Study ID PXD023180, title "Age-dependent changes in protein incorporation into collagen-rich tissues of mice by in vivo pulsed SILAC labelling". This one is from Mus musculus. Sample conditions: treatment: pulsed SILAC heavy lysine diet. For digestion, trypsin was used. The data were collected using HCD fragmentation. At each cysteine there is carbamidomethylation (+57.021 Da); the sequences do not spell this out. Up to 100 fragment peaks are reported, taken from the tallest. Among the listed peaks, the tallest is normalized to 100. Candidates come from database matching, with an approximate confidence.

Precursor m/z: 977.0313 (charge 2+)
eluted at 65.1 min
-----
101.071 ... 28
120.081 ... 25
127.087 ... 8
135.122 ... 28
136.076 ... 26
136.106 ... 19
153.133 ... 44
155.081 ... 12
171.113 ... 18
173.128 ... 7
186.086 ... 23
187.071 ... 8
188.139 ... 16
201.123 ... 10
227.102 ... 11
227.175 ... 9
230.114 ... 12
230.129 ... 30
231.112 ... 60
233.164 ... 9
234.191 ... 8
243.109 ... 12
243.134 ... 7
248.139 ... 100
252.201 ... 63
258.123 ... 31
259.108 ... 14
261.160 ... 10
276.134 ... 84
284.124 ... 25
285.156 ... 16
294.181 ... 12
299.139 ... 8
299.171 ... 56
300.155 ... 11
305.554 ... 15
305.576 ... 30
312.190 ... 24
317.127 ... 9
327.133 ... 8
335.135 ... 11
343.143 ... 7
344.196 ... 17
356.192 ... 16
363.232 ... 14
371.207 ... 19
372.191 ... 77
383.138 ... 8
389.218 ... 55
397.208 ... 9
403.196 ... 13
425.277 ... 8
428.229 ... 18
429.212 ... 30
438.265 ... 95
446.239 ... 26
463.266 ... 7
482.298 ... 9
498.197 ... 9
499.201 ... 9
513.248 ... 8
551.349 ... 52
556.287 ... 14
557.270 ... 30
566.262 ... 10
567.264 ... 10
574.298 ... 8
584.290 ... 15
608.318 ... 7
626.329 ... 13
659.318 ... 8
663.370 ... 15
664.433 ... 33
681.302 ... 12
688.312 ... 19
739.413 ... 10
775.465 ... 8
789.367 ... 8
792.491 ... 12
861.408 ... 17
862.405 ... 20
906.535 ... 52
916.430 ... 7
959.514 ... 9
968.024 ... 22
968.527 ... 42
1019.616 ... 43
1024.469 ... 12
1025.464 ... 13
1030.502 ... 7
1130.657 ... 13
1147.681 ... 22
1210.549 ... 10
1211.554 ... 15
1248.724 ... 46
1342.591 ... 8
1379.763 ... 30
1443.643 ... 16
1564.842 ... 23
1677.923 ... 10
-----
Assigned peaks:
153.133 y1+
252.201 y2+
438.265 y4+
551.349 y5+
664.433 y6+
792.491 y7+
906.535 y8+
1019.616 y9+
1147.681 y10+
1248.724 y11+
1379.763 y12+
1564.842 y14+
1677.923 y15+
276.134 b2+
389.218 b3+
446.239 b4+
574.298 b5+
135.122 y1-H2O+
136.106 y1-NH3+
234.191 y2-H2O+
363.232 y3-H2O+
775.465 y7-NH3+
1130.657 y10-NH3+
258.123 b2-H2O+
259.108 b2-NH3+
371.207 b3-H2O+
372.191 b3-NH3+
428.229 b4-H2O+
429.212 b4-NH3+
556.287 b5-H2O+
557.270 b5-NH3+
688.312 b6-NH3+
916.430 b8-H2O+
1030.502 b9-NH3+
101.071 a1+
248.139 a2+
968.024 p-H2O++
171.113 int LG
186.086 int GQ
187.071 int GE
227.175 int LL
230.114 int TQ
233.164 int FL-CO
243.109 int NQ
261.160 int FL
299.171 int LGQ
300.155 int LGE
317.127 int GQM
356.192 int QLN
120.081 immonium F
968.527 p-H2O++ M+1
Possible peptides:
#1 QFLGQMTQLNQLLGEVK(+6) (confident, 99%)
Formula: C80[13C]6H143N23O26S
Intensity explained: 69%
Backbone bonds with an ion: 14 of 16
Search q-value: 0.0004
Protein match: Thrombospondin-4 (Thbs4, Q9Z1T2)
Neutral mass: 1952.048 Da